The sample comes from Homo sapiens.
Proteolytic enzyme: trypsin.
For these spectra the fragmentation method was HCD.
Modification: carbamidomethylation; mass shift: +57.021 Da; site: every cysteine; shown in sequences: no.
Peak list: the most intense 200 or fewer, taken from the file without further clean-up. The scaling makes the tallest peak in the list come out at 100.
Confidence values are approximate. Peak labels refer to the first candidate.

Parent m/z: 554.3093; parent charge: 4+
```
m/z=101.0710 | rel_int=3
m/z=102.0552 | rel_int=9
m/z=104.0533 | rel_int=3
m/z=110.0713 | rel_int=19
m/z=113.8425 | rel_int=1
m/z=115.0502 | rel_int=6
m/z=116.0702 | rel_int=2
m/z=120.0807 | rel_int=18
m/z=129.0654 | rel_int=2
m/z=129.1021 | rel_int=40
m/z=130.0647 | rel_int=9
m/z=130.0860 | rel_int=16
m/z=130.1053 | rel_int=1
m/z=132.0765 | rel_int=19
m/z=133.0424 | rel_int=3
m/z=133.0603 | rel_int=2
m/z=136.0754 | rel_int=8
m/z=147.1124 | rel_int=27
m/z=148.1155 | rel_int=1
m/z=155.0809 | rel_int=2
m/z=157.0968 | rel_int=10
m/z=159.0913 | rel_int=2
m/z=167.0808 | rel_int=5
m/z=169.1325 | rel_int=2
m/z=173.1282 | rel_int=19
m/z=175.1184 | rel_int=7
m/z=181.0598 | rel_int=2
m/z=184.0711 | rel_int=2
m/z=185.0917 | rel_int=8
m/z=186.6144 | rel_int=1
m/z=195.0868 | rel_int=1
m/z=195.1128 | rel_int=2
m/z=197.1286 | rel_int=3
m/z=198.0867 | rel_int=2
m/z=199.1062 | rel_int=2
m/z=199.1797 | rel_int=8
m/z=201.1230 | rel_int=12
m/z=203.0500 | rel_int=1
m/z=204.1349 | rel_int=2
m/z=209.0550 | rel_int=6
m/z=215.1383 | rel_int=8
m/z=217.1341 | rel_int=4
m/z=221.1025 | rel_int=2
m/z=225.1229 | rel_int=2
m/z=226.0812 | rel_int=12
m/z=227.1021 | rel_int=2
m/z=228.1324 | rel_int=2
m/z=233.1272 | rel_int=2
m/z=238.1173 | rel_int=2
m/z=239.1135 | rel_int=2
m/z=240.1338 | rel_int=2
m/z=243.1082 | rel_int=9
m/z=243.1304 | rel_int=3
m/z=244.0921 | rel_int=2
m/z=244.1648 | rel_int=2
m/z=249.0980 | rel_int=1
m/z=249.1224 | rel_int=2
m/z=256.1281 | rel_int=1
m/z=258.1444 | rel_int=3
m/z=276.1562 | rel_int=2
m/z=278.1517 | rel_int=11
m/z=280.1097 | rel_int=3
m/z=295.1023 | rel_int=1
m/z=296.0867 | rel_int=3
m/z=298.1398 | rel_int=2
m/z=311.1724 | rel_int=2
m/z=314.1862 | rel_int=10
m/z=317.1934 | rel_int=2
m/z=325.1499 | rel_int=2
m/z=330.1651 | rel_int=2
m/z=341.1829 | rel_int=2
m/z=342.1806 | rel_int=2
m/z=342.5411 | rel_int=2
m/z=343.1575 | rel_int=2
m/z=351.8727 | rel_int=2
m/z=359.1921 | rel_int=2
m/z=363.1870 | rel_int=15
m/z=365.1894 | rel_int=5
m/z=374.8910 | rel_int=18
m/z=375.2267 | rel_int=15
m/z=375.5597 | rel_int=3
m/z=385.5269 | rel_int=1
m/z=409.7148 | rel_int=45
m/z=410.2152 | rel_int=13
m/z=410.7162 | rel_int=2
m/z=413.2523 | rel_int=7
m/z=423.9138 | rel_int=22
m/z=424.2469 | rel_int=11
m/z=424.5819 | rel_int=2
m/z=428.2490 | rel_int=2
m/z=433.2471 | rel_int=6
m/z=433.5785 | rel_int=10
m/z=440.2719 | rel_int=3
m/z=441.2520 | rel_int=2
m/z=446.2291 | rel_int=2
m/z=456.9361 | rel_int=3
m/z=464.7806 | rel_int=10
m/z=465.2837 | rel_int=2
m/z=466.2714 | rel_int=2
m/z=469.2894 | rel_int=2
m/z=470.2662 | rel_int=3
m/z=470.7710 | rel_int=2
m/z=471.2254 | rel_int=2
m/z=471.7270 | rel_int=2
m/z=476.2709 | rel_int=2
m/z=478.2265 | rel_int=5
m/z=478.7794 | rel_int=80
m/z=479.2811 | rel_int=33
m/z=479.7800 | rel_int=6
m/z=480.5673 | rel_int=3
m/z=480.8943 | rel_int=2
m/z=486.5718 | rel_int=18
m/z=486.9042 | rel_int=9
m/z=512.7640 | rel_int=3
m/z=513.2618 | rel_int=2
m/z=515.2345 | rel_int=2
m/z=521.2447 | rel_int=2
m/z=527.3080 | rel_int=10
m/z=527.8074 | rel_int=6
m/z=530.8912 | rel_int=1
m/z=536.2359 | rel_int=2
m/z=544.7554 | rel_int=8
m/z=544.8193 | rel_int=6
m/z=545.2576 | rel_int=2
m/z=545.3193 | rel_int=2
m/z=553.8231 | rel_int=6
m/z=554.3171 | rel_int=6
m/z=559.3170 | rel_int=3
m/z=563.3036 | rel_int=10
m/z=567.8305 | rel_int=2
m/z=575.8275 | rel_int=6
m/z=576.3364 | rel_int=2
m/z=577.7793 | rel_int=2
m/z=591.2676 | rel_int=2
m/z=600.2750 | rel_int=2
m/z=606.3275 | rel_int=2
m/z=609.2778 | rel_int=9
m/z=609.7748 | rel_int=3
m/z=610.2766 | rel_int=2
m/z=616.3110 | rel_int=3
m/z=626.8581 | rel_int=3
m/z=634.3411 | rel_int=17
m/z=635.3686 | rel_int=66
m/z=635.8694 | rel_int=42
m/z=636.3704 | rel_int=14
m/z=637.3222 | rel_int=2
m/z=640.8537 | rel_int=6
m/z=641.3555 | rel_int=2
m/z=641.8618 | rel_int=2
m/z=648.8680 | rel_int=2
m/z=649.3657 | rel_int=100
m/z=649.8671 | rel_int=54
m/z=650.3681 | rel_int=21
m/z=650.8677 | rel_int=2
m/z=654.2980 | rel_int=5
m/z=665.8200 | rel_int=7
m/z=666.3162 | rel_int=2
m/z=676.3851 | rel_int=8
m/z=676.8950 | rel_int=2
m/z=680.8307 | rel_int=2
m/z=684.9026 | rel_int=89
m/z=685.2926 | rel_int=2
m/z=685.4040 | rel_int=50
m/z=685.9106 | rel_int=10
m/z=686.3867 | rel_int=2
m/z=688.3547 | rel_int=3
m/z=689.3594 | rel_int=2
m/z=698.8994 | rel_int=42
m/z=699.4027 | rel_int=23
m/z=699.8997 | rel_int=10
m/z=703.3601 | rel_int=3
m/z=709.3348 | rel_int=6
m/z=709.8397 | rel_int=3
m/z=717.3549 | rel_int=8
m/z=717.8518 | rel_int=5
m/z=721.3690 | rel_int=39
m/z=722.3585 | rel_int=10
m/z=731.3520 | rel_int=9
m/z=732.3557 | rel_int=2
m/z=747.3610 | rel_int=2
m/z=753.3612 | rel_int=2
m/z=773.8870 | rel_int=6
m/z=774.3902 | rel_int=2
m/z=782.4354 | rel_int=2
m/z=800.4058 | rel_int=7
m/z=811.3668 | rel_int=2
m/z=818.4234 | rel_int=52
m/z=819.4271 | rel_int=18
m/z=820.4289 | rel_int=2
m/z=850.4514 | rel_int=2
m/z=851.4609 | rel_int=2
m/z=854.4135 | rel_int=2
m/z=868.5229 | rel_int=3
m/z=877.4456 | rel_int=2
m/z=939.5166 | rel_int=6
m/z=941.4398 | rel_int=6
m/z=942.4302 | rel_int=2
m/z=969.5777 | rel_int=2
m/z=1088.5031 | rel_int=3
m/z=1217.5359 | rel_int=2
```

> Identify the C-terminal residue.
K, lysine.

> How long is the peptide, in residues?
It contains 20 residues.

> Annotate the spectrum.
immonium E = 102.0552, immonium H = 110.0713, immonium F = 120.0807, y1-H2O = 129.1021, y1-NH3 = 130.0860, y1-H2O+i = 130.1053, y1 = 147.1124, y1+i = 148.1155, int(PS-CO) = 157.0968, int(PS-H2O) = 167.0808, int(VP-CO) = 169.1325, int(SL-CO) = 173.1282, int(PS) = 185.0917, int(PP) = 195.1128, int(VP) = 197.1286, int(SL) = 201.1230, int(PSA-H2O) = 238.1173, int(PSA) = 256.1281, y2-H2O = 258.1444, y2 = 276.1562, int(LSE) = 330.1651, int(PPF) = 342.1806, int(PSAS) = 343.1575, b9^3 = 351.8727, int(SASL) = 359.1921, y3 = 363.1870, y8^2 = 409.7148, y8^2+i = 410.2152, y8^2+2i = 410.7162, b11^3 = 433.2471, int(PPFV) = 441.2520, b12^3 = 466.2714, b4 = 469.2894, b8-NH3^2 = 470.2662, b8-NH3^2+i = 470.7710, y4 = 476.2709, b8^2 = 478.7794, b8^2+i = 479.2811, b8^2+2i = 479.7800, b9^2 = 527.3080, b9^2+i = 527.8074, y5 = 563.3036, b10^2 = 575.8275, y6 = 634.3411, b11-NH3^2 = 640.8537, b11-NH3^2+i = 641.3555, b11-NH3^2+2i = 641.8618, b11^2 = 649.3657, b11^2+i = 649.8671, b11^2+2i = 650.3681, b11^2+3i = 650.8677, b12^2 = 698.8994, b12^2+i = 699.4027, b12^2+2i = 699.8997, y7-H2O = 703.3601, y7 = 721.3690, b14-NH3^2 = 782.4354, y8-H2O = 800.4058, y8 = 818.4234, y8+i = 819.4271, y8+2i = 820.4289, b8-NH3 = 939.5166

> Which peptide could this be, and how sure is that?
VVNRPRPHPPFVPSASLSEK
Match probability: 99%

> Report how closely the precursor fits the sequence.
The m/z should be 554.3090 in theory, so the error is +0.5 ppm.

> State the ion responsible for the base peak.
Assignment for m/z 649.3657: b11^2, i.e. the first 11 residues (VVNRPRPHPPF), charge 2+.

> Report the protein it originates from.
Leucine-rich repeat-containing protein 71 (LRRC71, Q8N4P6), residues 81 to 100.

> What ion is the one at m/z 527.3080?
m/z 527.3080 represents b9^2, namely the first 9 residues (VVNRPRPHP), charge 2+.